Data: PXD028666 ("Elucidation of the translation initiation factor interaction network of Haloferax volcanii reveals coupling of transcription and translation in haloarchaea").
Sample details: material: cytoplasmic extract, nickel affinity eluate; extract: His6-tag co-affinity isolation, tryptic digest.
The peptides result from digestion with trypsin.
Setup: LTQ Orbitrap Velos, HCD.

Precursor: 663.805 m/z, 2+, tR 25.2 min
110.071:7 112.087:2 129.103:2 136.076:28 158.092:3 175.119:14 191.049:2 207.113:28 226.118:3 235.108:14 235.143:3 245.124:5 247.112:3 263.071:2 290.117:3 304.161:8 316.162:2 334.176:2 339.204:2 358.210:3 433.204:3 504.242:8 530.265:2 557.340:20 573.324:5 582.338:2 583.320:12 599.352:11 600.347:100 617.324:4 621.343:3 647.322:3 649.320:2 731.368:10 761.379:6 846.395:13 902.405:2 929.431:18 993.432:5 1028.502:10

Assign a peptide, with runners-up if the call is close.
AYVM[+15.9949]DNLAEER (99%)

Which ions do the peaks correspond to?
112.087	Imm-R-NH3
136.076	Imm-Y
158.092	y1-NH3
175.119	y1
207.113	a2
235.108	b2
304.161	y2
316.162	b3-H2O
334.176	b3
433.204	y3
504.242	y4
617.324	y5
731.368	y6
846.395	y7
929.431	y8-CH4SO
993.432	y8
1028.502	y9-CH4SO

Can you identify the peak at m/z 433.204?
The peak at m/z 433.204 belongs to y3, i.e. the last 3 residues (EER), charge 1+.